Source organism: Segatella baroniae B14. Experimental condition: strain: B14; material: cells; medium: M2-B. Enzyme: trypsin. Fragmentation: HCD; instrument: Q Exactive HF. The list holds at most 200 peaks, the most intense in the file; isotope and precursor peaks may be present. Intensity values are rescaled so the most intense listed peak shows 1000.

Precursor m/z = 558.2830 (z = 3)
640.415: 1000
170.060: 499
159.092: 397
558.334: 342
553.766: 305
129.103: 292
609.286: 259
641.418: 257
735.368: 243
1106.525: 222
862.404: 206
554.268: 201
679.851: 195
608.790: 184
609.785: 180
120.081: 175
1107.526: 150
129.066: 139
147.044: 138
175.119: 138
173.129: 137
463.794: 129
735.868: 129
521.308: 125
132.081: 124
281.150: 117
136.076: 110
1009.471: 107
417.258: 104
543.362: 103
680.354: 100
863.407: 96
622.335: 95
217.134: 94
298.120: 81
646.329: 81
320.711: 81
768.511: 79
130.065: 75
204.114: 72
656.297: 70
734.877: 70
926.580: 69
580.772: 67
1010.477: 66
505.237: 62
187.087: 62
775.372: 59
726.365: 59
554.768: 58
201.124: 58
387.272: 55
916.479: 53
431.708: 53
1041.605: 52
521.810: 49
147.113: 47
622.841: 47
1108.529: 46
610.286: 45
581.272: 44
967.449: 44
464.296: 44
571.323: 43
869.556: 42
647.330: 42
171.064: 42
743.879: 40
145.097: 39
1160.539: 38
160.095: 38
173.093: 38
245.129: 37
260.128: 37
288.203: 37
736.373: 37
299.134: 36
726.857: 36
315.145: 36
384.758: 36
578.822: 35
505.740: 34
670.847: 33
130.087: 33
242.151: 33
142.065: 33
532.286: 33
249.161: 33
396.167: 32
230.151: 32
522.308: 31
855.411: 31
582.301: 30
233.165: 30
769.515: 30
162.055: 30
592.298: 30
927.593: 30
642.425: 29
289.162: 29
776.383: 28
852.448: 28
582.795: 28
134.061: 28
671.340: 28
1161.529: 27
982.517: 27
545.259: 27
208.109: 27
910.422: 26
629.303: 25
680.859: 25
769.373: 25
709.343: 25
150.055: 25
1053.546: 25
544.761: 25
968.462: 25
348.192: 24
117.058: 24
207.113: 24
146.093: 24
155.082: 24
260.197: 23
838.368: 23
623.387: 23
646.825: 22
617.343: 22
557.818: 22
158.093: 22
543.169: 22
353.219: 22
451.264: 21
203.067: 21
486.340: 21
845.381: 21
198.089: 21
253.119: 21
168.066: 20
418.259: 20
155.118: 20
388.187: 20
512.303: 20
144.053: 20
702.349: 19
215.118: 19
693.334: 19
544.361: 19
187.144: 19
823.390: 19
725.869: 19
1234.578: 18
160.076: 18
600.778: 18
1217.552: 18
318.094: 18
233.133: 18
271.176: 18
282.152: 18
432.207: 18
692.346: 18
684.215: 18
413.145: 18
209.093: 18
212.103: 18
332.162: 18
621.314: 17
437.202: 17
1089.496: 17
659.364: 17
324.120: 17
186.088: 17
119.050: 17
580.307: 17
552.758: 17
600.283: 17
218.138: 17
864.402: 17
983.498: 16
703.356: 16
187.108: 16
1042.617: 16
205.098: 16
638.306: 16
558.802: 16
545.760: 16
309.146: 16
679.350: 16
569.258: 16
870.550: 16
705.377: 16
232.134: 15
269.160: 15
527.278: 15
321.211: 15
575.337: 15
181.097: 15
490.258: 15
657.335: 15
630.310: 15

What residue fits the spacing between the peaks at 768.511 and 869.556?
Gap 101.045: threonine (T), residue mass 101.048.

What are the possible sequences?
WQDSDN[Deamidated]GTKPGVVLR [high, 99%]

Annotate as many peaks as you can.
158.093 [y1-NH3], 159.092 [imm(W)], 160.095 [imm(W) iso1], 175.119 [y1], 271.176 [y2-NH3], 288.203 [y2], 298.120 [b2-NH3], 315.145 [b2], 318.094 [int DSD], 320.711 [y6 2+], 321.211 [y6 2+ iso1], 353.219 [int PGVV], 384.758 [y7 2+], 387.272 [y3], 413.145 [b3-NH3], 463.794 [y9 2+], 464.296 [y9 2+ iso1], 486.340 [y4], 512.303 [y10-H2O 2+], 521.308 [y10 2+], 521.810 [y10 2+ iso1], 522.308 [y10 2+ iso2], 543.362 [y5], 544.361 [y5 iso1], 578.822 [y11 2+], 622.335 [y12 2+], 622.841 [y12 2+ iso1], 623.387 [y6-NH3], 640.415 [y6], 641.418 [y6 iso1], 642.425 [y6 iso2], 670.847 [y13-H2O 2+], 671.340 [y13-NH3 2+], 679.851 [y13 2+], 680.354 [y13 2+ iso1], 680.859 [y13 2+ iso2], 734.877 [y14-H2O 2+], 735.368 [y14-NH3 2+], 735.868 [y14-NH3 2+ iso1], 736.373 [y14-NH3 2+ iso2], 743.879 [y14 2+], 768.511 [y7], 769.515 [y7 iso1], 869.556 [y8], 926.580 [y9], 1041.605 [y10], 1042.617 [y10 iso1]